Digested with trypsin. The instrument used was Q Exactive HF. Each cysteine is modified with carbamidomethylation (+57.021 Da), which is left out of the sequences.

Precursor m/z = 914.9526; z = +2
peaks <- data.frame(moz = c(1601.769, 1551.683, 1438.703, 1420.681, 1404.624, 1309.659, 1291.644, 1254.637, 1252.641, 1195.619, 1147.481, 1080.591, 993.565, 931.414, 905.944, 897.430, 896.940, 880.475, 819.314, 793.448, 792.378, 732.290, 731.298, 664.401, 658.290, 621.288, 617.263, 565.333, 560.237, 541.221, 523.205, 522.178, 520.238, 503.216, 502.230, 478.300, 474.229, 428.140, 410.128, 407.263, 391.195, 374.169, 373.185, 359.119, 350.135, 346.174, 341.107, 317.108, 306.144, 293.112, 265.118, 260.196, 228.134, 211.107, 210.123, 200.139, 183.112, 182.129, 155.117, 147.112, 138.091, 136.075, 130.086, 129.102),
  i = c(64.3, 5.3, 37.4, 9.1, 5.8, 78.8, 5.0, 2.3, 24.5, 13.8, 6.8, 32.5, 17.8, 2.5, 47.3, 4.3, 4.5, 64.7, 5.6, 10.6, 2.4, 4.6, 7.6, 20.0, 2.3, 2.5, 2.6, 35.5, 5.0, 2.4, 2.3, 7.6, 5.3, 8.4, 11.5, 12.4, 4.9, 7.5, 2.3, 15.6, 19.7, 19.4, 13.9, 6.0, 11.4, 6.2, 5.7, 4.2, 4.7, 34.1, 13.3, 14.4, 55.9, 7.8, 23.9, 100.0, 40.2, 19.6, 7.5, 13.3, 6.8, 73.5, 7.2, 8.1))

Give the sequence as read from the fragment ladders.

The precursor's neutral mass is 1827.891 Da, given m/z 914.9526 and charge 2+.

y series, C-terminal end first, starting from the mass of water plus a proton (19.018):
y1 147.112: +128.094 = K
y2 260.196: +113.084 = L/I
y3 407.263: +147.067 = F
y4 478.300: +71.037 = A
y5 565.333: +87.033 = S
y6 664.401: +99.068 = V
y7 793.448: +129.047 = E
y8 880.475: +87.027 = S
y9 993.565: +113.090 = L/I
y10 1080.591: +87.026 = S
y11 1195.619: +115.028 = D
y12 1252.641: +57.022 = G
y13 1309.659: +57.018 = G
y14 1438.703: +129.044 = E
y15 1601.769: +163.066 = Y
Difference between MH+ and the last y ion: 227.13 = a gap that could be A + R, or L/I + N, or Q + V

Stepping through the b ions from the N-terminus, beginning from a proton (1.007):
b2 228.134: +227.127 = a gap that could be A + R, or L/I + N, or Q + V
b3 391.195: +163.061 = Y
b4 520.238: +129.043 = E

Together the steps give (227.127 Da)YEGGDSLSEVSAFLK, with each open stretch written as its mass. Any L could be I.

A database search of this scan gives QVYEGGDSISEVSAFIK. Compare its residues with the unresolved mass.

227.127 = QV (calculated 227.127)
Peptide mass: 1827.889 Da (calculated).

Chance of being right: 0.99
Marked peaks:
147.112,y1 +K
260.196,y2 +I
407.263,y3 +F
478.300,y4 +A
565.333,y5 +S
664.401,y6 +V
793.448,y7 +E
880.475,y8 +S
993.565,y9 +I
1080.591,y10 +S
1195.619,y11 +D
1252.641,y12 +G
1309.659,y13 +G
1438.703,y14 +E
1601.769,y15 +Y
228.134,b2 +QV
391.195,b3 +Y
520.238,b4 +E
129.102,y1-H2O
130.086,y1-NH3
1291.644,y13-H2O
1420.681,y14-H2O
792.378,y15-H2O^2
210.123,b2-H2O
211.107,b2-NH3
373.185,b3-H2O
374.169,b3-NH3
502.230,b4-H2O
503.216,b4-NH3
560.237,b5-NH3
731.298,b7-H2O
819.314,b8-NH3
931.414,b9-H2O
1147.481,b11-H2O
1404.624,b14-H2O
1551.683,b15-H2O
200.139,a2
905.944,prec-H2O^2
265.118,int(YE-CO)
293.112,int(YE)
306.144,int(SAF)
317.108,int(GGDS)
350.135,int(YEG)
359.119,int(EGGD)
136.075,imm(Y)